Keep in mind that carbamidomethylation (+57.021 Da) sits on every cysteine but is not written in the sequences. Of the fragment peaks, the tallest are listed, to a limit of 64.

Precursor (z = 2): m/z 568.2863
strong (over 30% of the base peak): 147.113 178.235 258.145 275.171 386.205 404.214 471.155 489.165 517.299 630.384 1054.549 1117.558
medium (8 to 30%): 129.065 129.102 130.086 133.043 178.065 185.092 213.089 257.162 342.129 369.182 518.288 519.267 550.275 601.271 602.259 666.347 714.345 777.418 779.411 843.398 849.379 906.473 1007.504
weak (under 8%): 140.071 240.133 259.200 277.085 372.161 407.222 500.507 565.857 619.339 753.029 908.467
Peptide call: QTEM(ox)LLEQK (favoured); or QTEM(ox)IIEQK (outside chance)
I/L variants: identical fragment masses.
Measured neutral mass: 1134.558 Da
Marked peaks, assuming the first:
m/z 147.113: y(1)
m/z 275.171: y(2)
m/z 404.214: y(3)
m/z 517.299: y(4)
m/z 630.384: y(5)
m/z 777.418: y(6)
m/z 1007.504: y(8)
m/z 129.102: y(1)-H2O
m/z 130.086: y(1)-NH3
m/z 257.162: y(2)-H2O
m/z 258.145: y(2)-NH3
m/z 386.205: y(3)-H2O
m/z 213.089: b(2)-NH3
m/z 342.129: b(3)-NH3
m/z 489.165: b(4)-NH3
m/z 601.271: b(5)-H2O
m/z 714.345: b(6)-H2O
m/z 843.398: b(7)-H2O
m/z 277.085: internal-EM(ox)

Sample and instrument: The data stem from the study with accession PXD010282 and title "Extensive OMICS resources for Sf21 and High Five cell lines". The study's record names Spodoptera frugiperda and Trichoplusia ni. Recorded for this sample: strain: High Five; material: cells; extract: tryptic peptides, high pH reversed-phase prefractionated; method: MaxQuant Andromeda peak list, HCD FTMS. Peptides were generated by digestion with trypsin. Processing: isotope clusters collapsed and converted to charge 1; other peaks left as measured.